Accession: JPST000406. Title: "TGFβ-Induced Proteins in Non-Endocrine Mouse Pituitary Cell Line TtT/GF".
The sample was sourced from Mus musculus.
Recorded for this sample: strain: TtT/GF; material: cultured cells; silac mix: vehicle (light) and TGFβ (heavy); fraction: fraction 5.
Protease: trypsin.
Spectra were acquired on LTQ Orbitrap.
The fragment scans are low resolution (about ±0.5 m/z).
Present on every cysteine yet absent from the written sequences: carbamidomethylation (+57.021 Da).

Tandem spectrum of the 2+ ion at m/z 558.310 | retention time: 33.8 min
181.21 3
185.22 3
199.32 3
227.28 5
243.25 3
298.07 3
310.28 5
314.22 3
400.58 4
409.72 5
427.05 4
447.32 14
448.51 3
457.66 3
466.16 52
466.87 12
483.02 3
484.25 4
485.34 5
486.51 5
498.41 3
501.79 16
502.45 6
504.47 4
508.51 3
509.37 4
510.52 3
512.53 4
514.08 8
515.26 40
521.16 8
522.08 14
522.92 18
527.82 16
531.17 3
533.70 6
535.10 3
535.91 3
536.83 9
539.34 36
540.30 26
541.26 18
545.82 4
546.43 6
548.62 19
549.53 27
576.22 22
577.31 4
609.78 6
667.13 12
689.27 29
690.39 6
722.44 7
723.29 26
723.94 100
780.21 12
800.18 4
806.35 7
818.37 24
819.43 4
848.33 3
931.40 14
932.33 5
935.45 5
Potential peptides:
- LALELEHER(+6.02) [0.99]
Chemical formula: C42[13C]6H80N14O16
Calculated monoisotopic mass: 1114.6078 Da
Intensity explained: 36%
Protein match: Golgin subfamily A member 3 (Golga3, P55937)
Protein positions: 1106-1114
Protein's organism: Mus musculus
Interpreted peaks: 181.21 is y1 | 447.32 is y3 | 576.22 is y4 | 689.27 is y5 | 818.37 is y6 | 409.72 is y6++ | 931.40 is y7 | 466.16 is y7++ | 501.79 is y8++ | 298.07 is b3 | 540.30 is b5 | 806.35 is b7 | 935.45 is b8 | 549.53 is parent-H2O++ | 448.51 is y3 M+1 | 577.31 is y4 M+1 | 690.39 is y5 M+1 | 819.43 is y6 M+1 | 932.33 is y7 M+1